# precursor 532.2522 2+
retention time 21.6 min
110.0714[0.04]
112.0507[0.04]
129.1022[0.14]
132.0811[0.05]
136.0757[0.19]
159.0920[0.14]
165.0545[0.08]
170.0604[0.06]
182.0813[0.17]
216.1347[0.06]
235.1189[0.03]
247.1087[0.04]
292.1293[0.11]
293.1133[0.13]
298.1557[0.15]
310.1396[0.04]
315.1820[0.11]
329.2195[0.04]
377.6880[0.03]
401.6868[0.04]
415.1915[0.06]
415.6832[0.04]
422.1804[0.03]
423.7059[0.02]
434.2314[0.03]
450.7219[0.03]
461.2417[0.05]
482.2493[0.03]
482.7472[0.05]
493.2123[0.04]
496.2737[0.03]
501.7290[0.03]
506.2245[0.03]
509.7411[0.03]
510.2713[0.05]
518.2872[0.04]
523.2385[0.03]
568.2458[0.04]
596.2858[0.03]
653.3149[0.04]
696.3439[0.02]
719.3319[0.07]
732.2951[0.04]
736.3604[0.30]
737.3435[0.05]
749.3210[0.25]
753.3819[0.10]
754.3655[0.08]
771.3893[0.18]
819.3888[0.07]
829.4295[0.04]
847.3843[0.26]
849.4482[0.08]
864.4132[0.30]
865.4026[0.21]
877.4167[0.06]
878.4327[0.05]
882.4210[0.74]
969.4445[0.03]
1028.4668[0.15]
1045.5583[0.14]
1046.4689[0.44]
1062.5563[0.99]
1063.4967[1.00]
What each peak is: p at 1063.4967 | b8 at 882.4210 | b8-H2O at 864.4132 | y7 at 749.3210 | b8-NH3 at 865.4026 | Y immonium at 136.0757 | y1 at 182.0813 | b2-NH3 at 298.1557 | W immonium at 159.0920 | y2-NH3 at 293.1133 | y2-H2O at 292.1293 | b2 at 315.1820 | b7 at 754.3655 | y8 at 877.4167 | b7-NH3 at 737.3435 | H immonium at 110.0714 | y7-NH3 at 732.2951 | y2 at 310.1396 | b6 at 653.3149 | b7++ at 377.6880 | b3-H2O at 434.2314
Potential peptides:
#1 WKHGSGTQY	99%
Molecular formula: C48H66N14O14 | Monoisotopic mass: 1062.4883 Da | Precursor error: +1.5 ppm | Explained intensity: 49% | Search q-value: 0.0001 | Protein's organism: Homo sapiens | Observed mass: 1062.490 Da

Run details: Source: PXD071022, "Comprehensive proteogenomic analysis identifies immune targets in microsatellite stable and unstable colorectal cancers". Organism of origin: Homo sapiens. Recorded for this sample: material: primary tumor tissue (colon); clinical group: colorectal adenocarcinoma; extract: HLA class I peptides (W6/32 immunoprecipitation). Keep in mind that nobody digested this sample with a protease before measuring it. The mass spectrometer was Orbitrap Ascend.